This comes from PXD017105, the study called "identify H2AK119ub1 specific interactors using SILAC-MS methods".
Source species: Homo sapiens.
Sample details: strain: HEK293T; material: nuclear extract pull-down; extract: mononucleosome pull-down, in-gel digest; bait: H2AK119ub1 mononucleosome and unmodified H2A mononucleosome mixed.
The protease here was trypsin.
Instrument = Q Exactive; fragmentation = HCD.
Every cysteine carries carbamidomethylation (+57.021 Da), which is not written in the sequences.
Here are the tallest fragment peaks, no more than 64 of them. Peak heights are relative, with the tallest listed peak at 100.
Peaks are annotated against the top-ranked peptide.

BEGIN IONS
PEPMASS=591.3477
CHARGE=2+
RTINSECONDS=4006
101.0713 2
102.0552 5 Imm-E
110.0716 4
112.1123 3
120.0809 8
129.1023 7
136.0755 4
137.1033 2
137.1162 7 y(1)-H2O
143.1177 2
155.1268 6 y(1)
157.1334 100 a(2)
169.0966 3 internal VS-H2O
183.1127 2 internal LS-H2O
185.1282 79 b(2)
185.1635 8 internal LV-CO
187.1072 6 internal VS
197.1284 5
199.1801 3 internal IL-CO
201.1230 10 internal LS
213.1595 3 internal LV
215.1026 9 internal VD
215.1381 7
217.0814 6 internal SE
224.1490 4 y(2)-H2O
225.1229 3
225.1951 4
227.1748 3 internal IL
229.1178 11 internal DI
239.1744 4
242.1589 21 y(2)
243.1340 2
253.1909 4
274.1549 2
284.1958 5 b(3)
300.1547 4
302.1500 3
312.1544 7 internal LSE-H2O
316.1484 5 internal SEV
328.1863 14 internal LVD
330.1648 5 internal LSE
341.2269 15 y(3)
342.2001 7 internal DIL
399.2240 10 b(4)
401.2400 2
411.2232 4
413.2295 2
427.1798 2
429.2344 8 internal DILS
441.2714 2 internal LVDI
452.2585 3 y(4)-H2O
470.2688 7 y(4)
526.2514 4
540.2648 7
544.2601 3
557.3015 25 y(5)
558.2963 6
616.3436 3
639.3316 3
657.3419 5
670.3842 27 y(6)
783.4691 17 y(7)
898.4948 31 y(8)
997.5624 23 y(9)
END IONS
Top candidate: ALVDILSEVSK[Label:13C(6)15N(2)]
How sure: 0.99
Runners-up: none
Calculated monoisotopic mass: 1180.6795 Da; Backbone bonds with an ion: 9 of 10; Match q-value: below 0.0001; Protein's organism: Homo sapiens